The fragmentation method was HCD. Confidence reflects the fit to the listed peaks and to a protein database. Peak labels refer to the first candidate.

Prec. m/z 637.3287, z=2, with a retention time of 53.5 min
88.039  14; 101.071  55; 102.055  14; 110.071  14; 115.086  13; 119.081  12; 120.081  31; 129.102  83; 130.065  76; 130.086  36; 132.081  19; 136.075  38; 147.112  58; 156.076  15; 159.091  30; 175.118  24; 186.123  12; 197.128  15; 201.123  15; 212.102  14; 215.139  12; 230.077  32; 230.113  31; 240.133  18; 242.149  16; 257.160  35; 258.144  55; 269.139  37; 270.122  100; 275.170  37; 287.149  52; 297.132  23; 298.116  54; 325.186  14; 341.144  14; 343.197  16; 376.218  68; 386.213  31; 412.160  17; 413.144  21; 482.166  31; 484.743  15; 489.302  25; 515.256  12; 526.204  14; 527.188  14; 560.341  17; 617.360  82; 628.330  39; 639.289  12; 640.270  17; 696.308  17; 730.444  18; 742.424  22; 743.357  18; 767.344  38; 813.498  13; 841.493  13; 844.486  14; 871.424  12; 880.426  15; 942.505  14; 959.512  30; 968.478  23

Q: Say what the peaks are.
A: 147.112 is y1 | 275.170 is y2 | 376.218 is y3 | 489.302 is y4 | 560.341 is y5 | 617.360 is y6 | 730.444 is y7 | 844.486 is y8 | 959.512 is y9 | 129.102 is y1-H2O | 130.086 is y1-NH3 | 257.160 is y2-H2O | 258.144 is y2-NH3 | 297.132 is b2-H2O | 298.116 is b2-NH3 | 412.160 is b3-H2O | 413.144 is b3-NH3 | 526.204 is b4-H2O | 527.188 is b4-NH3 | 639.289 is b5-H2O | 640.270 is b5-NH3 | 696.308 is b6-H2O | 767.344 is b7-H2O | 880.426 is b8-H2O | 101.071 is a1 | 287.149 is a2 | 197.128 is LT-H2O internal | 212.102 is TQ-H2O internal | 215.139 is LT internal | 230.077 is DN internal | 230.113 is TQ internal | 242.149 is LGA internal | 325.186 is LTQ-H2O internal | 343.197 is LTQ internal | 88.039 is immonium D | 159.091 is immonium W

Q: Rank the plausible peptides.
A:
1. QWDNLGALTQK, near certain, 99%

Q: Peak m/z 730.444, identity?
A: The peak at m/z 730.444 belongs to y7, i.e. the last 7 residues (LGALTQK), charge 1+.

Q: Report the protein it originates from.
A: Alpha-actinin-1 (ACTN1, P12814), residues 482 to 492.